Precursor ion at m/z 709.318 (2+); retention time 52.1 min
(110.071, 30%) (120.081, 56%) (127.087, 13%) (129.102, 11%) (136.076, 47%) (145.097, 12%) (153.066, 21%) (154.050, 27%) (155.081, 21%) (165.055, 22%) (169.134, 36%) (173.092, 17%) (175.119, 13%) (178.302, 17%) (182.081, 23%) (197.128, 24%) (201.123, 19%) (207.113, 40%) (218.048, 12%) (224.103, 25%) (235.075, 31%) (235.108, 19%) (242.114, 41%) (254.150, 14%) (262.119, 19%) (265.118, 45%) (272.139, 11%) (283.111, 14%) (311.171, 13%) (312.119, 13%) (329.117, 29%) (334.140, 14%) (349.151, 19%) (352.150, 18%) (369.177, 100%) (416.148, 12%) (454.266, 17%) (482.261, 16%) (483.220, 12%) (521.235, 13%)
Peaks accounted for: 120.08 -> F immonium | 136.08 -> Y immonium | 145.10 -> a2+ | 155.08 -> b2-H2O+ | 173.09 -> b2+ | 182.08 -> y1+ | 242.11 -> b3-H2O+ | 254.15 -> int(PVG) | 265.12 -> y2-CH4SO+ | 311.17 -> int(NPV) | 329.12 -> y2+ | 349.15 -> int(SFN) | 352.15 -> y3-CH4SO+ | 369.18 -> int(PVGD) | 416.15 -> y3+ | 482.26 -> int(PVGDI) | 521.24 -> b5+
Rank 1: ATSFNPVGDISM(+15.99)Y (0.85)
Modifications: oxidation on M12 | Elemental formula: C62H92N14O22S | Theoretical neutral mass: 1416.6231 Da | Matched intensity: 52% | Bonds covered: 5 of 12 | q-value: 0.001 | Measured neutral mass: 1416.621 Da | Termini: one end was not made by the enzyme

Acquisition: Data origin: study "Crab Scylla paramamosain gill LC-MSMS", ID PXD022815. In terms of species, the sample is from Scylla paramamosain. Proteolytic enzyme: trypsin. Spectra were recorded on Orbitrap Fusion Lumos using HCD fragmentation.